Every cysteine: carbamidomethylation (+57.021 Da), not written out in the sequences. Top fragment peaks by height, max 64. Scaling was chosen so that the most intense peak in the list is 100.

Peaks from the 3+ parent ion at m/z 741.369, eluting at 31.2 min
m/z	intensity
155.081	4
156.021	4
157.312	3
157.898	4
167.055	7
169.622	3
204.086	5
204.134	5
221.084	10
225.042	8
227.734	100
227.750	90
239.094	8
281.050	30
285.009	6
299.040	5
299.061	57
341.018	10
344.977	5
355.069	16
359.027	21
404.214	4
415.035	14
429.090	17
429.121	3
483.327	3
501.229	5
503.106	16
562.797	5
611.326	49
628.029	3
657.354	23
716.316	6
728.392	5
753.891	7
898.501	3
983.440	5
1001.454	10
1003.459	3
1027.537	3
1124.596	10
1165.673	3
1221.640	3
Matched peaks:
204.134 → y2
404.214 → y4
657.354 → y7
728.392 → y8
898.501 → y10
1027.537 → y11
1124.596 → y12
562.797 → y12²⁺
1221.640 → y13
611.326 → y13²⁺
753.891 → y16²⁺
716.316 → b8
1001.454 → b11
983.440 → b11-H2O
Peptide call: SQGGGESISPTPPEGLAPGVEAGK - very likely, 90%
Chemical formula: C94H152N26O36
Calculated mass: 2221.0863 Da
Bond coverage: 9 of 23
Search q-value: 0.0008
Order not shown by the fragments: S1-I8, S9-T11, G15-L16, P18-V20, E21-A22, G23-K24

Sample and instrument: Protein digestion was performed with trypsin. The method of fragmentation was HCD.